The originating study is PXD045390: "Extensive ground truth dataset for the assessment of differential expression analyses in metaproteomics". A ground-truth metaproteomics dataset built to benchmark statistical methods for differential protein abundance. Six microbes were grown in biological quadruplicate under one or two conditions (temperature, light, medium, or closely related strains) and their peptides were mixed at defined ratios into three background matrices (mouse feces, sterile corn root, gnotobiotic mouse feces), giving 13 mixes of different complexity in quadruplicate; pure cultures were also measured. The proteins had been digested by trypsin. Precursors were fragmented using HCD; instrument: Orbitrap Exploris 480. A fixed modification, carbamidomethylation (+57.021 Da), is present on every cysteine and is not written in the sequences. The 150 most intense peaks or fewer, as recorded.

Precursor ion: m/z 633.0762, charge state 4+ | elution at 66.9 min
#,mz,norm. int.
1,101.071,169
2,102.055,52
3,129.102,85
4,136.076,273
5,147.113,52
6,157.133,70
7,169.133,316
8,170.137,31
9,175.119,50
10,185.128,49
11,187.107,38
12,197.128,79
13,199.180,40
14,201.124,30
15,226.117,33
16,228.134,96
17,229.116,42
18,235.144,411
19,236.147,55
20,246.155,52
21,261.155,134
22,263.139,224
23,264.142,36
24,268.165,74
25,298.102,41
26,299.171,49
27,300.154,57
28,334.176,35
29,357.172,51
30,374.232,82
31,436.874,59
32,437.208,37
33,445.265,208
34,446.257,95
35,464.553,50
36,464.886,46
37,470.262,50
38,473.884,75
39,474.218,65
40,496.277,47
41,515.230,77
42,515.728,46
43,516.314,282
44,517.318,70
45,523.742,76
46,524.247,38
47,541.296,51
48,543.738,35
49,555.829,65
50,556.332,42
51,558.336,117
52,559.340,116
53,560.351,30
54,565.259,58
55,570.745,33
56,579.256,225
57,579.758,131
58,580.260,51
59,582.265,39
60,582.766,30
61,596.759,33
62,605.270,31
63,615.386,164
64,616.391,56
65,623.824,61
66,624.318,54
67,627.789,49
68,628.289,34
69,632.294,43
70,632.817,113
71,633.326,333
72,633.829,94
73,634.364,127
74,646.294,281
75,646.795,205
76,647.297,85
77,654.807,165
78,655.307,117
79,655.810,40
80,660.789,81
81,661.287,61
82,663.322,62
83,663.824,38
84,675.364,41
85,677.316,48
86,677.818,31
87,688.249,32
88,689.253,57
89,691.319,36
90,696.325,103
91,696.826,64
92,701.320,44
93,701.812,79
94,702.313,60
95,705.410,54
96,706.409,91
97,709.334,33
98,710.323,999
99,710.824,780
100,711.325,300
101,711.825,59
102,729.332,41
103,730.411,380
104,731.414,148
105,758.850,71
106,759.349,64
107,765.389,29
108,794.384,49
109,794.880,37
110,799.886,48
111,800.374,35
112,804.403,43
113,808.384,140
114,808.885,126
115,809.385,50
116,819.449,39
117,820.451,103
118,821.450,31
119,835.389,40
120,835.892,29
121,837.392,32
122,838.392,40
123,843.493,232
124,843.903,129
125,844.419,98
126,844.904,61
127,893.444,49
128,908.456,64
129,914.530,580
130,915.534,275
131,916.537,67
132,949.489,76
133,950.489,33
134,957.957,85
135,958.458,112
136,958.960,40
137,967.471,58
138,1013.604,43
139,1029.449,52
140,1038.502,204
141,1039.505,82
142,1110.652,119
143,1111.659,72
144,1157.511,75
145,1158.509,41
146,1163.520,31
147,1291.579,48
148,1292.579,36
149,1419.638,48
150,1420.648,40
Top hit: VYAGSNHPHEAQQPVALDVAALNK (prob. 0.99)
Mods: none; Formula: C111H173N33O35; Theoretical neutral mass: 2528.2772 Da; Precursor error: -0.6 ppm; Matched intensity: 63%; Bond coverage: 14 of 23; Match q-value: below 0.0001; Order taken from the database: V1-Y2, G4-H7, P8-A11, A20-L22
Labelled peaks: 147.113: y1, 261.155: y2, 516.314: y5, 615.386: y6, 730.411: y7, 843.493: y8, 914.530: y9, 1013.604: y10, 1110.652: y11, 555.829: y11++, 263.139: b2, 334.176: b3, 729.332: b7, 1163.520: b11, 582.265: b11++, 1291.579: b12, 646.294: b12++, 1419.638: b13, 710.323: b13++, 473.884: b13+++, 758.850: b14++, 808.384: b15++, 843.903: b16++, 957.957: b18++, 129.102: y1-H2O, 701.320: b13-H2O++, 701.812: b13-NH3++, 835.389: b16-NH3++, 235.144: a2, 157.133: AL-CO internal, 169.133: PV-CO internal, 185.128: AL internal, 197.128: PV internal, 226.117: QP internal, 228.134: LN internal, 268.165: PVA internal, 299.171: ALN internal, 300.154: ALD internal, 496.277: PVALD internal, 691.319: PHEAQQ internal, 101.071: imm(Q), 102.055: imm(E), 136.076: imm(Y), 170.137: PV-CO internal isotope, 236.147: a2 isotope, 264.142: b2 isotope, 474.218: b13+++ isotope, 517.318: y5 isotope, 556.332: y11++ isotope, 582.766: b11++ isotope, 616.391: y6 isotope, 646.795: b12++ isotope, 647.297: b12++ 2nd isotope, 702.313: b13-NH3++ isotope, 710.824: b13++ isotope, 711.325: b13++ 2nd isotope, 711.825: b13++ 3rd isotope, 731.414: y7 isotope, 759.349: b14++ isotope, 808.885: b15++ isotope, 809.385: b15++ 2nd isotope, 835.892: b16-NH3++ isotope, 915.534: y9 isotope, 916.537: y9 2nd isotope, 958.458: b18++ isotope, 958.960: b18++ 2nd isotope, 1111.659: y11 isotope, 1292.579: b12 isotope, 1420.648: b13 isotope